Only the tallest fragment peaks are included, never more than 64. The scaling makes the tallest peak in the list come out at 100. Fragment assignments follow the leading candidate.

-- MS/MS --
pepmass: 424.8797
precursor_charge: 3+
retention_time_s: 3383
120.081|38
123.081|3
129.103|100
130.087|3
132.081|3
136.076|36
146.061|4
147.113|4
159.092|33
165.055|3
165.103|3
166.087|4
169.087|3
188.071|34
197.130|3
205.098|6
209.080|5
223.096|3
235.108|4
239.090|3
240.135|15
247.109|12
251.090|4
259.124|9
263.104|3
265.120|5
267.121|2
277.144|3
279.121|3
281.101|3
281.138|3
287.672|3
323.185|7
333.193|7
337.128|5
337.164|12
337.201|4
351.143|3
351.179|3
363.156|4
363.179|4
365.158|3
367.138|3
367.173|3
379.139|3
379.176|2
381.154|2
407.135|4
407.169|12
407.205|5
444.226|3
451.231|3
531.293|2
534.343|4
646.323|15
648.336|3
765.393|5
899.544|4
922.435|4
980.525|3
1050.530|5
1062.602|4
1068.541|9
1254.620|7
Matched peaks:
* 205.098 = y1
* 333.193 = y2
* 980.525 = y7
* 1068.541 = b8
* 444.226 = y3-H2O
* 531.293 = b4-H2O
* 646.323 = b5-H2O
* 922.435 = b7-H2O
* 1050.530 = b8-H2O
* 265.120 = a2
* 120.081 = imm F
* 136.076 = imm Y
* 159.092 = imm W
Candidate sequences:
#1 EYKKDFEKW (fairly confident)
Modifications: none | Calculated mass: 1271.6186 Da | Precursor mass error: -1.1 ppm | Matched intensity: 32% | Bond coverage: 3 of 8 | Residues the ladder does not order: E1-Y2, K3-E7

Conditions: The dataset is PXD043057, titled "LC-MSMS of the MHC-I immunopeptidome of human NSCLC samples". Sample origin: Homo sapiens. Data were acquired on peptides that had not been treated with a protease. Data acquired on orbitrap.